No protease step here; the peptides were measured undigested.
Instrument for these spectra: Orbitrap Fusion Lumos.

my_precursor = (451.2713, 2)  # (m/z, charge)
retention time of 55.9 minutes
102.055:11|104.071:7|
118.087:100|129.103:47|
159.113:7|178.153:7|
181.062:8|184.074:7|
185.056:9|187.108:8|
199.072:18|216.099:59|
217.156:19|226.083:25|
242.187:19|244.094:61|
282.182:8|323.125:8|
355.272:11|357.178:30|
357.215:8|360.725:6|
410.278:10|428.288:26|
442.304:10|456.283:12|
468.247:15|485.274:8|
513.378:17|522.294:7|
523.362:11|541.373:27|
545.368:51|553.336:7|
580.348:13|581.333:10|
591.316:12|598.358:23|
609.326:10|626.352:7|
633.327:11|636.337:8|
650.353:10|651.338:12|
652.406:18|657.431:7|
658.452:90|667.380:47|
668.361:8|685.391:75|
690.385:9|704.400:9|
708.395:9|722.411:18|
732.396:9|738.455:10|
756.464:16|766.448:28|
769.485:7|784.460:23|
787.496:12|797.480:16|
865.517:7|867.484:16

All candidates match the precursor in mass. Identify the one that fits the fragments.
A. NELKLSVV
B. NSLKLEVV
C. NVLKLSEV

A, i.e. NELKLSVV.

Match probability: 0.99
Fragment matches:
118.09 y1
217.16 y2
545.37 y5
658.45 y6
787.50 y7
244.09 b2
357.18 b3
485.27 b4
598.36 b5
685.39 b6
784.46 b7
769.49 y7-H2O
226.08 b2-H2O
468.25 b4-NH3
580.35 b5-H2O
581.33 b5-NH3
667.38 b6-H2O
668.36 b6-NH3
766.45 b7-H2O
216.10 a2
756.46 a7
159.11 internal SV-CO
187.11 internal SV
242.19 internal LK
355.27 internal LKL
428.29 internal KLSV
442.30 internal LKLS
102.06 imm(E)